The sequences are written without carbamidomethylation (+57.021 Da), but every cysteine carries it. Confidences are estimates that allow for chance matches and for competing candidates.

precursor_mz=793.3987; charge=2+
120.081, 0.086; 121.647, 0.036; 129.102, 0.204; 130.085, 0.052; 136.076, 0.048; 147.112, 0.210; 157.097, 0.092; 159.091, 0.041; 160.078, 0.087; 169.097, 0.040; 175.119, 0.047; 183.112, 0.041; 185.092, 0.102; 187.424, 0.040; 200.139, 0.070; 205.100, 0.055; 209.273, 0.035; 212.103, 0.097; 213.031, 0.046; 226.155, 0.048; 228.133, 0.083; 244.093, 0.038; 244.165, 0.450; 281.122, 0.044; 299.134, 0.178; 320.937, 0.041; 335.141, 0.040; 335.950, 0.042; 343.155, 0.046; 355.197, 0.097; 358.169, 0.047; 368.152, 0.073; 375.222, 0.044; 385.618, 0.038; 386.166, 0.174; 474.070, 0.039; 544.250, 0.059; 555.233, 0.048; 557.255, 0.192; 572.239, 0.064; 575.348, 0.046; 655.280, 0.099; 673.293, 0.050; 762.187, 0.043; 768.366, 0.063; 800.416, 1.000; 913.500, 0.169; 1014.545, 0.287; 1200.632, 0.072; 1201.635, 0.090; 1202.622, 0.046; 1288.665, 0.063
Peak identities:
  129.102 y1-H2O
  130.085 y1-NH3
  147.112 y1
  157.097 a2
  159.091 immonium W
  185.092 b2
  212.103 PN internal
  226.155 y2-H2O
  244.165 y2
  281.122 b3-H2O
  299.134 b3
  355.197 y3-H2O
  358.169 a4
  368.152 b4-H2O
  386.166 b4
  544.250 a5
  557.255 PSGSVE internal
  572.239 b5
  655.280 b6-H2O
  673.293 b6
  768.366 b7-H2O
  800.416 y8
  913.500 y9
  1014.545 y10
  1200.632 y11
  1201.635 y11 13C
Candidate: SPNSWTIPSGSVEPK [99%]
Modifications: none
Chemical formula: C70H108N18O24
Cleavages seen: 8 of 14
From protein: diphosphoinositol-polyphosphate diphosphatase (TRIADDRAFT_57972, B3S2C4)
Precursor neutral mass: 1584.783 Da
Residues whose order the peaks leave open: S1-P2, P8-E13

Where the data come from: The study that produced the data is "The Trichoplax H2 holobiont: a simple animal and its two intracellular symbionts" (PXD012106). organism=Trichoplax sp. H2. Sample conditions: material: whole animals. The proteins underwent trypsin digestion. Peptides were fragmented with HCD and the spectra were recorded on Q Exactive.